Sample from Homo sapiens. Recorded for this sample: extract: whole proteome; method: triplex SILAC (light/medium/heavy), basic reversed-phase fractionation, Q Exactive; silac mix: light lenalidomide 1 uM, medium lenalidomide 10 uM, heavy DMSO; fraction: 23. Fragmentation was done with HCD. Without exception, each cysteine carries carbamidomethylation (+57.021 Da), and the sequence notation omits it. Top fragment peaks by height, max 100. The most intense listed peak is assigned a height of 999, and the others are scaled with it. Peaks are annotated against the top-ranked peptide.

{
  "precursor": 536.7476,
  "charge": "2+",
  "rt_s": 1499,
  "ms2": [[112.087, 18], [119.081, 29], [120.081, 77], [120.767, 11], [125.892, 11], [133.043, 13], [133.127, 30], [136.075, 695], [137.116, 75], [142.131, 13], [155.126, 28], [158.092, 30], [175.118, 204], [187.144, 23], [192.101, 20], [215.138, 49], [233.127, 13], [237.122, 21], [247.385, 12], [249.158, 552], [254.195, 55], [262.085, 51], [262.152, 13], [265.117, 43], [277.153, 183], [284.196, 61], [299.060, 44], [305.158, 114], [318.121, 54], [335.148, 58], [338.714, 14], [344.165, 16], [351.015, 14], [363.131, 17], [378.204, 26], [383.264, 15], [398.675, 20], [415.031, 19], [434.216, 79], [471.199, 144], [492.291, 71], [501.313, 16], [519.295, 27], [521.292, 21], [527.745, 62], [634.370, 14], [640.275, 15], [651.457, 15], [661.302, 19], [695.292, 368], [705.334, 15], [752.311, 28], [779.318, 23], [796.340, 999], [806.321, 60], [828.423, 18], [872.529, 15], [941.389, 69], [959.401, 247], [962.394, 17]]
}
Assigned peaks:
mz,ion
796.340,y(6)
136.075,Imm-Y
249.158,a(2)
695.292,y(5)
959.401,y(7)
175.118,y(1)
277.153,b(2)
471.199,y(7)-H2O++
434.216,y(3)
941.389,y(7)-H2O
527.745,precursor-H2O++
335.148,y(2)
318.121,y(2)-NH3
262.085,internal TC
265.117,internal YT
158.092,y(1)-NH3
378.204,b(3)
779.318,y(6)-NH3
237.122,internal YT-CO
398.675,y(6)++
112.087,Imm-R-NH3
363.131,internal TCT
133.043,Imm-C(cam)
Match: IYTCTVCR (prob. 0.99)
Mods: only the fixed ones
Molecular formula: C44H73N13O14S2
Calculated mass: 1071.4841 Da
Precursor error: -3.3 ppm
Matched intensity: 78%
Stretches of unproven order: C4-T5